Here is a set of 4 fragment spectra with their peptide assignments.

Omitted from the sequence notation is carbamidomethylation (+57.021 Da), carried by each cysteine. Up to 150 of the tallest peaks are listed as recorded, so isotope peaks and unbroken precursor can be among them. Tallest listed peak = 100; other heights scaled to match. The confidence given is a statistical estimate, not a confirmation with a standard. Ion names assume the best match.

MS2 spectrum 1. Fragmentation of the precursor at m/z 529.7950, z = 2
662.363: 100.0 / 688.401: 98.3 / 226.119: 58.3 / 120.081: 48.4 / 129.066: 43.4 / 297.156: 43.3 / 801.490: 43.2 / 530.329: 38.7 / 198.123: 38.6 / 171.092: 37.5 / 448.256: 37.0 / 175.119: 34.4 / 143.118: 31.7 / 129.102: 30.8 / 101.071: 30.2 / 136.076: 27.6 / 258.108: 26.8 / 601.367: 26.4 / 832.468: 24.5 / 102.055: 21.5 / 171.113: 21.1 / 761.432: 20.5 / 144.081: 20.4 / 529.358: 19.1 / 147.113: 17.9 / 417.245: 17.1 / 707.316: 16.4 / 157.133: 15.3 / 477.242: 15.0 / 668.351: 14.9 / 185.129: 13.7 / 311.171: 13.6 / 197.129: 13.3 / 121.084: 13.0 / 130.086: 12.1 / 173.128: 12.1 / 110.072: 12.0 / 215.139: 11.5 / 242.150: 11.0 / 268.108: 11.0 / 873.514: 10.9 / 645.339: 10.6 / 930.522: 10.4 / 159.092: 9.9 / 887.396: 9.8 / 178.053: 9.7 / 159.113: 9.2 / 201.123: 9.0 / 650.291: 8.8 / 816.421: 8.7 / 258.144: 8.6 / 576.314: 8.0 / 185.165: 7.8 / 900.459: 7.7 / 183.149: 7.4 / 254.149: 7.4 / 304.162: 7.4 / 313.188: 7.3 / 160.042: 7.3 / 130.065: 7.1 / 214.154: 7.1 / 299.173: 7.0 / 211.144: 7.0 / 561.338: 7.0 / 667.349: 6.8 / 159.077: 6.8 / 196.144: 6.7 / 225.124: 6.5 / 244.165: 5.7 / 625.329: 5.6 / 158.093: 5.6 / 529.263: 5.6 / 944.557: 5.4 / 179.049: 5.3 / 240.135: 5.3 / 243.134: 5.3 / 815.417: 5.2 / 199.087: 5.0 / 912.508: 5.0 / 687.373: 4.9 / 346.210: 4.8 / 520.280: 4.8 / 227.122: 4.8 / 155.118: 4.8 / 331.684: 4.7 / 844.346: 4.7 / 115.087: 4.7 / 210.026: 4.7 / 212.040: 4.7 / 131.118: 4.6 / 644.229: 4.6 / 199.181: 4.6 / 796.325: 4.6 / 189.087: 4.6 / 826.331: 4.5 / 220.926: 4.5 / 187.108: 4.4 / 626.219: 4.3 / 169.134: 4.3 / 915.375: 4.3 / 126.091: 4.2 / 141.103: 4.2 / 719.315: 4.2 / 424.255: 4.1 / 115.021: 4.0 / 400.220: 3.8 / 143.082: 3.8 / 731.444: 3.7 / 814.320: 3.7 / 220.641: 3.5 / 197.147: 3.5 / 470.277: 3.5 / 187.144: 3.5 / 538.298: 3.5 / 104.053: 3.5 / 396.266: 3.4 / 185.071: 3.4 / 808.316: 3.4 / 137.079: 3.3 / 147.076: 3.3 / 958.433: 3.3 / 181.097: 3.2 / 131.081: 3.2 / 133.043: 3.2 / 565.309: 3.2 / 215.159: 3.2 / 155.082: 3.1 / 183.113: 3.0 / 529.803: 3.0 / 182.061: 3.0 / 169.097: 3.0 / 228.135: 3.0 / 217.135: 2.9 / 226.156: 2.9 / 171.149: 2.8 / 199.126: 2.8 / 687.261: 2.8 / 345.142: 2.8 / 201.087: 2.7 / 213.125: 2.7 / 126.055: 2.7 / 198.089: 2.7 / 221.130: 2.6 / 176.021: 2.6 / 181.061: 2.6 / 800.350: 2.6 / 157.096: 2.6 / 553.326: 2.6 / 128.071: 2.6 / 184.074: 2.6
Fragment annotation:
175.119 y(1)
304.162 y(2)
417.245 y(3)
601.367 y(5)
688.401 y(6)
801.490 y(7)
930.522 y(8)
129.066 b(2)
258.108 b(3)
158.093 y(1)-NH3
400.220 y(3)-NH3
912.508 y(8)-H2O
101.071 a(2)
102.055 immonium E
Top candidate: GAELSALIER (confidence 0.99)

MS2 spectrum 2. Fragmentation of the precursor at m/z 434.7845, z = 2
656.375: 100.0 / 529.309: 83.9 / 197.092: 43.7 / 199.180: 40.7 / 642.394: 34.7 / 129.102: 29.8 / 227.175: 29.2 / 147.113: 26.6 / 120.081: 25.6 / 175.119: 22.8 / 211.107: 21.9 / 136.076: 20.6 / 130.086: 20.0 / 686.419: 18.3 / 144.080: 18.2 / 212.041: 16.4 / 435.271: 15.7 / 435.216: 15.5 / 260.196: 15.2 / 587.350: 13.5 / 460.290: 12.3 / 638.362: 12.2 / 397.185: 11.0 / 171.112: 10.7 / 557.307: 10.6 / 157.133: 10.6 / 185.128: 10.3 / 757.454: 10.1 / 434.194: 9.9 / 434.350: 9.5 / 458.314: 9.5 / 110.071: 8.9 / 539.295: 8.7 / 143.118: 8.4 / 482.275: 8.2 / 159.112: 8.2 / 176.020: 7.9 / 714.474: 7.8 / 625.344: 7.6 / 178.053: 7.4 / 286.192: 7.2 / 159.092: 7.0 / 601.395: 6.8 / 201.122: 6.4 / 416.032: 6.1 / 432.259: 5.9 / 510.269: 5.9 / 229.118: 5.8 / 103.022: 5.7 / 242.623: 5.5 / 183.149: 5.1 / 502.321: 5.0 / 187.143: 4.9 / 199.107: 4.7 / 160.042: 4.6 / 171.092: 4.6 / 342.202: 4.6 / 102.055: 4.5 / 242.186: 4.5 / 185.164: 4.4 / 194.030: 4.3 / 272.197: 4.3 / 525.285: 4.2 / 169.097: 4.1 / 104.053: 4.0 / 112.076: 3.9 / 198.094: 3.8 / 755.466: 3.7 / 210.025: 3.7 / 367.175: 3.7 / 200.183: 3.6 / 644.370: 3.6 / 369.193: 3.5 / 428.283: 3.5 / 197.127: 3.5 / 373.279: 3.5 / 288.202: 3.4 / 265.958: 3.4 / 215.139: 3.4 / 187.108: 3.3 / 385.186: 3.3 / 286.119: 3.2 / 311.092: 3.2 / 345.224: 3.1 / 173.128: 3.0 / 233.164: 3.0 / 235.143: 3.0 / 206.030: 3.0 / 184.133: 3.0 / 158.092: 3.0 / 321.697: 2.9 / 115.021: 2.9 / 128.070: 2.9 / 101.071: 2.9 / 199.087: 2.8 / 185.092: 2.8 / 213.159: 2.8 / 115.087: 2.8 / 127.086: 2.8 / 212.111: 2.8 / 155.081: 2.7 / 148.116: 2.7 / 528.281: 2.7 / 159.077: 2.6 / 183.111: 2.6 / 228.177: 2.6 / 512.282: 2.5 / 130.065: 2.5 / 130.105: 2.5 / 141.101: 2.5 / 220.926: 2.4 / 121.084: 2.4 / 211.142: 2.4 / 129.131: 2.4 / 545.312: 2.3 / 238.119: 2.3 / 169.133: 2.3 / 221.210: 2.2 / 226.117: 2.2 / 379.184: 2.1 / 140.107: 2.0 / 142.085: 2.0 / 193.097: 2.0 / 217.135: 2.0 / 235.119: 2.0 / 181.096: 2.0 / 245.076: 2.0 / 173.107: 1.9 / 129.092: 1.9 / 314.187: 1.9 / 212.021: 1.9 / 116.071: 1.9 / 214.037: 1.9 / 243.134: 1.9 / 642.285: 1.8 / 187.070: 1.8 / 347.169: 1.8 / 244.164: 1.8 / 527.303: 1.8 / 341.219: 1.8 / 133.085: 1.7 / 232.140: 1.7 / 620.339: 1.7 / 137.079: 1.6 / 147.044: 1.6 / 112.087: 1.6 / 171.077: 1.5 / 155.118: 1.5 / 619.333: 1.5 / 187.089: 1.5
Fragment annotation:
175.119 y(1)
345.224 y(3)
432.259 y(4)
529.309 y(5)
642.394 y(6)
321.697 y(6)^2
227.175 b(2)
158.092 y(1)-NH3
512.282 y(5)-NH3
199.180 a(2)
112.087 immonium R-NH3
200.183 a(2) iso1
228.177 b(2) iso1
Top candidate: LILPSAVR (confidence 0.98)

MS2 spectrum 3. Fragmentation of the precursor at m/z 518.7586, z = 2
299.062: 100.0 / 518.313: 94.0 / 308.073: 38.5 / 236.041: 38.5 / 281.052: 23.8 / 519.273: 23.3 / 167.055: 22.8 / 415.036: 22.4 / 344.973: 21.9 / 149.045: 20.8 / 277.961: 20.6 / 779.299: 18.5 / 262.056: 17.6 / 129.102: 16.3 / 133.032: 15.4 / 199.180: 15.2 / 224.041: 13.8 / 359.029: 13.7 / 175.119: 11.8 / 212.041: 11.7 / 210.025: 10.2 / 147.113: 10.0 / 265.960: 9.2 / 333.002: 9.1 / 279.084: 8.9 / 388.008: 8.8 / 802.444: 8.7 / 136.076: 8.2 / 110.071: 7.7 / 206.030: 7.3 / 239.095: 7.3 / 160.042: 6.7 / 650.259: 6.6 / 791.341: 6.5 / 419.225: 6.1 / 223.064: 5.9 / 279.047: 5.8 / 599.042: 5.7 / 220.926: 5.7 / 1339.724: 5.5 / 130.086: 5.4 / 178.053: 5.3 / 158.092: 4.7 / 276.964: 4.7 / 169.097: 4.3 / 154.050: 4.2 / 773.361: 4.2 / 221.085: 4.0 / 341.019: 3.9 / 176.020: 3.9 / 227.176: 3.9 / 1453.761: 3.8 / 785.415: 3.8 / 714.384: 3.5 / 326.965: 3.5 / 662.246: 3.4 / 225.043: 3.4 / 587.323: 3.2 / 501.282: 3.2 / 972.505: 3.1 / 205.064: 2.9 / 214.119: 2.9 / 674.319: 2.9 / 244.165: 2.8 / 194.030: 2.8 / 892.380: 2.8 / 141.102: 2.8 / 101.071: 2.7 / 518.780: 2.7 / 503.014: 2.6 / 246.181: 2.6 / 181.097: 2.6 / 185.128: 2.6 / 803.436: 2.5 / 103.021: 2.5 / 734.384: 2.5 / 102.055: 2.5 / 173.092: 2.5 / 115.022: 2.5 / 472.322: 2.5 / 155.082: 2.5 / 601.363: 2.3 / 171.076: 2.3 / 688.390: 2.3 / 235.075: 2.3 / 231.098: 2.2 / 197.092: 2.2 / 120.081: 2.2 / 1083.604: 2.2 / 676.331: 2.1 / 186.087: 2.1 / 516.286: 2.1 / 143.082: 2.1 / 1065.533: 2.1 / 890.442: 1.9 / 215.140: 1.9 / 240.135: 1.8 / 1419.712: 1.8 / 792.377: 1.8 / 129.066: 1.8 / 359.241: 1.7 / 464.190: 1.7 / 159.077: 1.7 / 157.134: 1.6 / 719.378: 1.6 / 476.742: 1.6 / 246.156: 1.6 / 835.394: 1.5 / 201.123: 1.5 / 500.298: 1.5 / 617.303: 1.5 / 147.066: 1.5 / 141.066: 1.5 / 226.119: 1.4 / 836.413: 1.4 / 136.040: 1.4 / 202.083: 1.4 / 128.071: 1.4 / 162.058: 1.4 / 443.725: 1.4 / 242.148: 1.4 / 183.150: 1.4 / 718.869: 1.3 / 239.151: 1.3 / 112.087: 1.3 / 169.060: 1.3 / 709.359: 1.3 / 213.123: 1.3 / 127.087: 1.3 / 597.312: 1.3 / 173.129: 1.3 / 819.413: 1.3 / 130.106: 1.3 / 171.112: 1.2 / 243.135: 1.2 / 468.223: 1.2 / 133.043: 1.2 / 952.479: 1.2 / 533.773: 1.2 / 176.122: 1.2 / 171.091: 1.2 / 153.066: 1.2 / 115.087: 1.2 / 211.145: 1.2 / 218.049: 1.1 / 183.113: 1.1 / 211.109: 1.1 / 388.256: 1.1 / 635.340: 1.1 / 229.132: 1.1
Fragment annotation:
175.119 y(1)
246.156 y(2)
359.241 y(3)
472.322 y(4)
601.363 y(5)
802.444 y(7)
235.075 b(2)
158.092 y(1)-NH3
229.132 y(2)-NH3
785.415 y(7)-NH3
171.076 b(2)-CH4SO
102.055 immonium E
112.087 immonium R-NH3
176.122 y(1) iso1
Top candidate: SM[Oxidation]NSEIIAR (confidence 0.90)

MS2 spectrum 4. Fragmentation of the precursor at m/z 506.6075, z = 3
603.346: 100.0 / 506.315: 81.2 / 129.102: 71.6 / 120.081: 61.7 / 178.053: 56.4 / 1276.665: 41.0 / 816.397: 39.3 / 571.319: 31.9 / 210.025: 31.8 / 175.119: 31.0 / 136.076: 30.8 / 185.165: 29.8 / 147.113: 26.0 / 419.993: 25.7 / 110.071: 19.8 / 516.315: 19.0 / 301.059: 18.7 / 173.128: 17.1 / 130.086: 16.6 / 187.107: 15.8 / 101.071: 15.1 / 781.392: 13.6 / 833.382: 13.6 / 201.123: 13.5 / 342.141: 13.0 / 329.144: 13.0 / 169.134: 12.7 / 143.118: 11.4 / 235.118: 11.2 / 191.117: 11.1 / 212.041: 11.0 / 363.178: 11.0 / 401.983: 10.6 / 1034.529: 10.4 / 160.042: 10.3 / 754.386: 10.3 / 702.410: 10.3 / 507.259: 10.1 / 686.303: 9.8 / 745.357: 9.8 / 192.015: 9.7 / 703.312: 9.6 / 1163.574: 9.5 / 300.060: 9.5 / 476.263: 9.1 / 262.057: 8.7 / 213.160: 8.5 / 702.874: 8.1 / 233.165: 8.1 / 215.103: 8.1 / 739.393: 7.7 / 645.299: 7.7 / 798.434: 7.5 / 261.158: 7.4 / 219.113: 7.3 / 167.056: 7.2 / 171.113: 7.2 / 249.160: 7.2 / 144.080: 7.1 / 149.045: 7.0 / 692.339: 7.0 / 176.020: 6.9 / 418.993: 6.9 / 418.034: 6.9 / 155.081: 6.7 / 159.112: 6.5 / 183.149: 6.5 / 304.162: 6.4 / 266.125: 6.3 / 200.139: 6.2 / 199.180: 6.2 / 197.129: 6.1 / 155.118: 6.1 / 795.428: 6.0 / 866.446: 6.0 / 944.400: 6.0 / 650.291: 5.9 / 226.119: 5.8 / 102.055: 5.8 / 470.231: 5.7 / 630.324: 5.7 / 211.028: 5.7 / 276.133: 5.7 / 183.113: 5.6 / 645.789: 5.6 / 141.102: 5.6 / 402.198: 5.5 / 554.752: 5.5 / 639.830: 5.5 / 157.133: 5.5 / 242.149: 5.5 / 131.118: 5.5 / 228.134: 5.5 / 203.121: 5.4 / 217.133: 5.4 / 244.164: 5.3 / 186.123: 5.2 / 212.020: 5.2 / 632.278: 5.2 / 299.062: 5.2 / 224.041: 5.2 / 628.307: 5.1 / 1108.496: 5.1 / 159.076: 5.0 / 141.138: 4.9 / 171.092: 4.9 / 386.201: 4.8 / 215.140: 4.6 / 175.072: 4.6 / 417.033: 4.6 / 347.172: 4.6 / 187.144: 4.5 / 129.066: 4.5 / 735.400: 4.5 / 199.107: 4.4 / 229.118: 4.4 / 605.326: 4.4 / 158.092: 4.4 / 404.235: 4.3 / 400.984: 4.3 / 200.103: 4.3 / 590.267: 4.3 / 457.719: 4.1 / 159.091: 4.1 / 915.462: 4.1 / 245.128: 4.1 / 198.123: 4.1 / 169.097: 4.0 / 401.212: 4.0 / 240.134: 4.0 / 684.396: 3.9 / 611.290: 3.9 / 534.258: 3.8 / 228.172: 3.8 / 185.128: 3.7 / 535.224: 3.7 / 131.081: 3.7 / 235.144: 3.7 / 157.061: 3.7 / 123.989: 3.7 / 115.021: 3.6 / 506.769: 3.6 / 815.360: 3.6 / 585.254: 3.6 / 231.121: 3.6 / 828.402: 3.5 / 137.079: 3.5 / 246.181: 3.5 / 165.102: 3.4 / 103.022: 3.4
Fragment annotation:
175.119 y(1)
304.162 y(2)
516.315 y(4)
603.346 y(5)
702.410 y(6)
702.874 y(13)^2
476.263 b(4)
630.324 b(6)
745.357 b(7)
816.397 b(8)
915.462 b(9)
158.092 y(1)-NH3
386.201 y(3)-NH3
684.396 y(6)-H2O
183.149 a(2)
363.178 int. PHQ
632.278 int. PHQPGD
101.071 immonium Q
102.055 immonium E
110.071 immonium H
Top candidate: IPHQPGDAVSLVER (confidence 0.99)

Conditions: The protease used was trypsin. Where isotope peaks gave a fragment's charge, it was converted to its singly charged m/z.